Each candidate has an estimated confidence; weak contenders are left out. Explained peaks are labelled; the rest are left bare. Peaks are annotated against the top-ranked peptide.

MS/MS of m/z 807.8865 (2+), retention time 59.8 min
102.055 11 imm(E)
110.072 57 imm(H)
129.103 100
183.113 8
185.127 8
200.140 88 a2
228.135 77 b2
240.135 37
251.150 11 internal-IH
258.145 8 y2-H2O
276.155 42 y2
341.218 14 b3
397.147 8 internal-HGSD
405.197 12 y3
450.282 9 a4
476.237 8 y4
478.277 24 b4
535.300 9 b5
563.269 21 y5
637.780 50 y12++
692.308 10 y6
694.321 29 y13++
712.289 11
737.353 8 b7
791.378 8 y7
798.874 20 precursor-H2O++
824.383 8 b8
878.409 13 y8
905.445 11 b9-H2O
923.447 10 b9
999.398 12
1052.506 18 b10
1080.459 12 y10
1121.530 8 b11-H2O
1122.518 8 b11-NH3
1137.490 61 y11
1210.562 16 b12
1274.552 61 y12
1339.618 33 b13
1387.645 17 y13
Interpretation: NIIHGSDSVESAEKE (0.99)
Modified residues: none | Bond coverage: 11 of 14 | Source protein: Nucleoside diphosphate kinase A (NME1, P15531) | Position in protein: 115-129

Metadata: Sample from Homo sapiens. Recorded for this sample: material: cultured cells; method: SILAC triplex (light, medium, heavy), Q Exactive HCD DDA; mixed cell types: embryonic stem cells, embryonic stem cell-derived MSC, bone marrow-derived MSC; extract: chromatin-bound protein fraction; fraction: 2. Fragmentation method: HCD.